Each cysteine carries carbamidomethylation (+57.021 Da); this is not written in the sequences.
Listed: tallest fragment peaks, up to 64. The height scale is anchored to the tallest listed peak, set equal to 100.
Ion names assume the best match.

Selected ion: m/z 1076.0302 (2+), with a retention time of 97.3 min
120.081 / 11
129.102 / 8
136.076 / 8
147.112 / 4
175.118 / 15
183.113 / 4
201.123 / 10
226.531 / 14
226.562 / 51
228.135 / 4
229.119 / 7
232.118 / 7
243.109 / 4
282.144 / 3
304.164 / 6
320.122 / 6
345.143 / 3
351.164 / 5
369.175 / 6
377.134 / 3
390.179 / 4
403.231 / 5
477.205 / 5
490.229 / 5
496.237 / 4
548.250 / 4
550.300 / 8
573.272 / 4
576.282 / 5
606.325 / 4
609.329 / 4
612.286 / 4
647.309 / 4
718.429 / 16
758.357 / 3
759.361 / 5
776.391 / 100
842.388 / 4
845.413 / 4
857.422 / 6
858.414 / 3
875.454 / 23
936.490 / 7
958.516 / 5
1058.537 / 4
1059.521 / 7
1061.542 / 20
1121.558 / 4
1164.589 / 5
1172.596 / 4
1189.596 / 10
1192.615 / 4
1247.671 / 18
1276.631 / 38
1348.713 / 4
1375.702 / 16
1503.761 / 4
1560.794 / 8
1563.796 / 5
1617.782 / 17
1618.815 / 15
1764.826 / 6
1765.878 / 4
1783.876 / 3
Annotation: [(175.118, "y_1"), (304.164, "y_2"), (403.231, "y_3"), (550.300, "y_4"), (776.391, "y_6"), (875.454, "y_7"), (1061.542, "y_8"), (1189.596, "y_9"), (1276.631, "y_10"), (1375.702, "y_11"), (1503.761, "y_12"), (1560.794, "y_13"), (1617.782, "y_14"), (229.119, "b_2"), (759.361, "y_6-NH3"), (1172.596, "y_9-NH3"), (282.144, "b_3-H2O"), (369.175, "b_4-H2O"), (573.272, "b_6-H2O"), (758.357, "b_8-H2O"), (857.422, "b_9-H2O"), (858.414, "b_9-NH3"), (201.123, "a_2"), (228.135, "int QV"), (243.109, "int GGQ"), (390.179, "int FGGQ"), (120.081, "F immonium")]
Best match: EVASFGGQVSQWVPEFVER
ID confidence: confident
Modified residues: none
Molecular formula: C98H143N25O30
Calculated mass: 2150.0433 Da
Matched intensity: 56%
Bonds covered: 14 of 18
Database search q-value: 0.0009
From protein: Phosphopantetheine adenylyltransferase (coaD, H9UA43)
Protein positions: 133-151
Taxon: Fervidobacterium pennivorans
Order taken from the database: E1-V2, A3-F5, P14-E15

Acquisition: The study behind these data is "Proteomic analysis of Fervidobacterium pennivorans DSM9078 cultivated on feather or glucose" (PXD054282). In terms of species, the sample is from Fervidobacterium pennivorans DSM 9078. Sample conditions: strain: DSM 9078; genome: CP003260. enzyme=trypsin. MS/MS acquired on Orbitrap Exploris 480.